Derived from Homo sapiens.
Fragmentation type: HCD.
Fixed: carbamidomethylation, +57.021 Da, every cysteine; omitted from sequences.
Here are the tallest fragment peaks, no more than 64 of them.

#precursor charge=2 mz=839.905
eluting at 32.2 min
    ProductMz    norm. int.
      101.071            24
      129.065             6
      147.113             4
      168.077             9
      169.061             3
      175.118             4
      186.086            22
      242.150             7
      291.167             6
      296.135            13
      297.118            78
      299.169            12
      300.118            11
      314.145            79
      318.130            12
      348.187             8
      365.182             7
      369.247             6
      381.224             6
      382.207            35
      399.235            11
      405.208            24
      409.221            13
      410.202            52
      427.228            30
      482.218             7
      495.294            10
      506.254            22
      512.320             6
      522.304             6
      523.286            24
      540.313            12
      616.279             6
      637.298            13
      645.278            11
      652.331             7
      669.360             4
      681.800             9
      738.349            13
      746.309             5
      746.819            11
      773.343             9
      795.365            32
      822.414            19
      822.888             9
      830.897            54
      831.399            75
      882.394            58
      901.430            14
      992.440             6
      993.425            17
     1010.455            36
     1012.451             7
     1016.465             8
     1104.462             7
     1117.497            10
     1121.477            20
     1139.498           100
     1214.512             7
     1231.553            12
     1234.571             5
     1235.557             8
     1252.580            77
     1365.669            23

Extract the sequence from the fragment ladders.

The precursor appears at m/z 839.905 with charge 2+; its neutral mass is 1677.795 Da.

y series from the C-terminal end, starting value H2O + H+ (19.018):
y1 147.113: +128.095 = K
y3 291.167: +144.054 = a gap, perhaps G + S
y4 348.187: +57.020 = G
y5 405.208: +57.021 = G
y6 506.254: +101.046 = T
y7 637.298: +131.044 = M
y8 738.349: +101.051 = T
y9 795.365: +57.016 = G
y10 882.394: +87.029 = S
y11 1010.455: +128.061 = Q
y12 1139.498: +129.043 = E
y13 1252.580: +113.082 = L/I
y14 1365.669: +113.089 = L/I
Gap between the last y ion and the whole peptide (MH+): 313.13 = a gap of unknown composition

b series, read from the N-terminus, starting from a proton (1.007):
b2 186.086: +185.079 = a gap, perhaps A + N, or G + Q
b3 314.145: +128.059 = Q
b4 427.228: +113.083 = L/I
b5 540.313: +113.085 = L/I
b6 669.360: +129.047 = E

These singly charged ions give only part of the sequence: <185.079>QLLEQSGTMTGG<144.054>K. Any L could be I.

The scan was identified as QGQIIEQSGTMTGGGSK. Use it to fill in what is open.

QG accounts for the 185.079 gap (calc. 185.080).
GS accounts for the 144.054 gap (calc. 144.053).
Peptide mass: 1677.799 Da (calculated).

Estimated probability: 0.99
Identified fragments:
101.071	a1
147.113	y1
168.077	b2-H2O
169.061	b2-NH3
186.086	b2
242.150	QI internal
291.167	y3
296.135	b3-H2O
297.118	b3-NH3
299.169	GQI internal
314.145	b3
348.187	y4
399.235	a4
405.208	y5
409.221	b4-H2O
410.202	b4-NH3
427.228	b4
506.254	y6
512.320	a5
522.304	b5-H2O
523.286	b5-NH3
540.313	b5
637.298	y7
652.331	b6-NH3
669.360	b6
738.349	y8
795.365	y9
830.897	prec-H2O^2
831.399	prec-NH3^2
882.394	y10
992.440	y11-H2O
993.425	y11-NH3
1010.455	y11
1121.477	y12-H2O
1139.498	y12
1234.571	y13-H2O
1235.557	y13-NH3
1252.580	y13
1365.669	y14
Likely interfering peptide: TSEMNTDKQYFCR, charge 2, m/z 840.36; its peaks: y1 175.118, b3 318.130, y3 482.218, y4 645.278, y5 773.343, y6 901.430, y7 1016.465, y9 1231.553